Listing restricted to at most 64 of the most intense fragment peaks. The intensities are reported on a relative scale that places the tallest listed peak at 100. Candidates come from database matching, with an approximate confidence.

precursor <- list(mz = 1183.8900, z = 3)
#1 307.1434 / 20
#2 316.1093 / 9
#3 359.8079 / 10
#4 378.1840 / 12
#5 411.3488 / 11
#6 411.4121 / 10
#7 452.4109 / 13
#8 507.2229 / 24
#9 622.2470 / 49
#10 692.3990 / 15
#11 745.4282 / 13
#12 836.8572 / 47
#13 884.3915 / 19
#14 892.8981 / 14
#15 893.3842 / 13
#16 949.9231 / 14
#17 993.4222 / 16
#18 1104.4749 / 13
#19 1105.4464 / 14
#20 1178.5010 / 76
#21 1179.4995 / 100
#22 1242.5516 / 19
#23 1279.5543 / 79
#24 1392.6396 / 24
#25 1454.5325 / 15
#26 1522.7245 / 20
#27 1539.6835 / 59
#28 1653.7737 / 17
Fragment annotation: 307.1434: y2 | 378.1840: y3 | 507.2229: y4 | 622.2470: y5 | 993.4222: y8 | 1178.5010: y10 | 1279.5543: y11 | 1392.6396: y12 | 1539.6835: y13 | 692.3990: b6 | 892.8981: b15^2 | 884.3915: b15-NH3^2 | 1179.4995: y10 M+1
First choice: TVIQIHMC[Carbamidomethyl]EEEEGDLLLFLTGQEEIDEAC[Carbamidomethyl]K (prob. 0.90)
Modified residues: carbamidomethylation on C8 and carbamidomethylation on C29; Elemental formula: C151H241N37O55S3; Calculated mass: 3548.6361 Da; Cleavages seen: 11 of 29; From protein: ATP-dependent RNA helicase DHX15 (DHX15, O43143); Protein positions: 338-367; Organism: Homo sapiens; Neutral mass: 3548.648 Da; Order not shown by the fragments: T1-H6, M7-L15, G21-Q22, E23-I25, C29-K30

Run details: The sample was prepared from Homo sapiens. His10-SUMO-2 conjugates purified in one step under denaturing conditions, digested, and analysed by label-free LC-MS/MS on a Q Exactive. The protease here was trypsin. Fragmentation was carried out by HCD.